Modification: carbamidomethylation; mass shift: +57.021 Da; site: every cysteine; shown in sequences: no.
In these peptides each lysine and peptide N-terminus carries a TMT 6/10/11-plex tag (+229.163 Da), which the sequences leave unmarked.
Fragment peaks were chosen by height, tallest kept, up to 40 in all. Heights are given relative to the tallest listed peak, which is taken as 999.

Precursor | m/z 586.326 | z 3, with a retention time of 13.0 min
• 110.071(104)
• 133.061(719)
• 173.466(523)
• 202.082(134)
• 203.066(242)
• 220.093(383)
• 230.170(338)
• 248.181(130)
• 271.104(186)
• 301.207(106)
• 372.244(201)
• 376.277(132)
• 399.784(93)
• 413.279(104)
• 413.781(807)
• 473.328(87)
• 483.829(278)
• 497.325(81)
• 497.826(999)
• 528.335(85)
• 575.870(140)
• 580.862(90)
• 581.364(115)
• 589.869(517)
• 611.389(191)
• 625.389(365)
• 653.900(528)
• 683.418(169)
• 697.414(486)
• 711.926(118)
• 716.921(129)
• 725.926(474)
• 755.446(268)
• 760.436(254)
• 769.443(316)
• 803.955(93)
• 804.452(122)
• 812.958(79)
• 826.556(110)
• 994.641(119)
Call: AAPKPAPSAGSGSSN
Certainty: 99%
Modifications: only the fixed ones | Molecular formula: C69[13C]8H127N19[15N]2O25 | Calculated monoisotopic mass: 1755.9521 Da | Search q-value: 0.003 | Taxon: Chaetomium thermophilum | Precursor neutral mass: 1755.956 Da | Cleavage: one end was not made by the enzyme | Residues whose order the peaks leave open: P3-K4, P5-A6, P7-S8
What each peak is: 497.826 b6++ | 413.781 b4++ | 133.061 y1+ | 653.900 b10++ | 589.869 b8++ | 697.414 b11++ | 725.926 b12++ | 220.093 y2+ | 625.389 b9++ | 230.170 whole tag | 769.443 b13++ | 760.436 b13-H2O++ | 203.066 y2-NH3+ | 372.244 b2+ | 202.082 y2-H2O+ | 716.921 b12-H2O++ | 804.452 b14-H2O++ iso1 | 994.641 b6+ | 581.364 b8-H2O++ iso1 | 826.556 b4+ | 301.207 b1+ | 803.955 b14-H2O++ | 580.862 b8-H2O++ | 812.958 b14++

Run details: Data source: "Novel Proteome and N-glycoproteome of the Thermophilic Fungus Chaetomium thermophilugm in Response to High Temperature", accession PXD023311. Sample: Thermochaetoides thermophila. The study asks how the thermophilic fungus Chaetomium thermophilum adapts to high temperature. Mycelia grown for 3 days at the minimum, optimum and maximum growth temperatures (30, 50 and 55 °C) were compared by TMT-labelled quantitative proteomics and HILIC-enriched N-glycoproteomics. Recorded for this sample: strain: CGMCC 3.17990; material: mycelium; medium: CCM medium; time: 3 days growth; temperature: 30, 50 and 55 °C mixed in one TMT set; fraction: 2. Proteolysis: trypsin. Acquisition: HCD on Q Exactive Plus.